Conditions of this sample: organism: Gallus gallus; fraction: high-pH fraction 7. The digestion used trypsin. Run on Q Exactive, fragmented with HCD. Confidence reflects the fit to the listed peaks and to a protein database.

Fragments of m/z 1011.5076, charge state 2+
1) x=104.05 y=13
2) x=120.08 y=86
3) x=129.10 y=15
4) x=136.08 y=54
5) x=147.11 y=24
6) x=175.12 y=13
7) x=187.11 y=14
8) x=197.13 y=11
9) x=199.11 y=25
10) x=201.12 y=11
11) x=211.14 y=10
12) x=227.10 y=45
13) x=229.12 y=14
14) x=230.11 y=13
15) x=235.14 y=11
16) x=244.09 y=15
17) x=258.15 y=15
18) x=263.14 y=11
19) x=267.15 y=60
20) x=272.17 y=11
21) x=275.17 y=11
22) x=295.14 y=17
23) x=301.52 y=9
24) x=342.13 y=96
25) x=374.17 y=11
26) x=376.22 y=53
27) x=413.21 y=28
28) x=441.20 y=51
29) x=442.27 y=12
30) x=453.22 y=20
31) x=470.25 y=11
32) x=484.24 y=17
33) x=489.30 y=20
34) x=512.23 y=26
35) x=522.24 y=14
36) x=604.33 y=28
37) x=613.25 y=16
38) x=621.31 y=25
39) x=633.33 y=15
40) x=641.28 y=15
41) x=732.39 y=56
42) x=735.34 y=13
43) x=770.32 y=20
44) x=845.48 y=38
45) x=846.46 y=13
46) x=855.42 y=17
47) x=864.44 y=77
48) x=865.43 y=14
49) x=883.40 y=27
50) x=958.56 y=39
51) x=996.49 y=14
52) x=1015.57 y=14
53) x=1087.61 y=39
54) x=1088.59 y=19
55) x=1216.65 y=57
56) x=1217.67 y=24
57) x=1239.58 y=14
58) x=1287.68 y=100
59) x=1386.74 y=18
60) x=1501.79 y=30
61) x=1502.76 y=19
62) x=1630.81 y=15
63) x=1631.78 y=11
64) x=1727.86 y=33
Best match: FFPEDVAEELIQDITQK
Match confidence: 99%
Modified residues: none | Molecular formula: C92H140N20O31 | Theoretical neutral mass: 2020.9993 Da | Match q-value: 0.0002 | Source protein: Ezrin (EZR, A0A8V0XUZ3) | Protein positions: 117-133 | Species: Gallus gallus | Measured neutral mass: 2021.001 Da | Order taken from the database: none
Explained peaks: [(120.08, "imm F"), (129.10, "y1-H2O"), (147.11, "y1"), (199.11, "int. PE-CO"), (201.12, "int. DI-CO"), (227.10, "int. PE"), (229.12, "int. DI"), (230.11, "int. TQ"), (244.09, "int. QD"), (258.15, "y2-NH3"), (267.15, "a2"), (275.17, "y2"), (295.14, "b2"), (342.13, "int. PED"), (374.17, "int. FPE"), (376.22, "y3"), (441.20, "int. PEDV"), (489.30, "y4"), (512.23, "int. PEDVA"), (604.33, "y5"), (641.28, "int. PEDVAE"), (732.39, "y6"), (735.34, "b6"), (845.48, "y7"), (864.44, "y15++"), (958.56, "y8"), (1087.61, "y9"), (1216.65, "y10"), (1287.68, "y11"), (1386.74, "y12"), (1501.79, "y13"), (1630.81, "y14"), (1727.86, "y15")]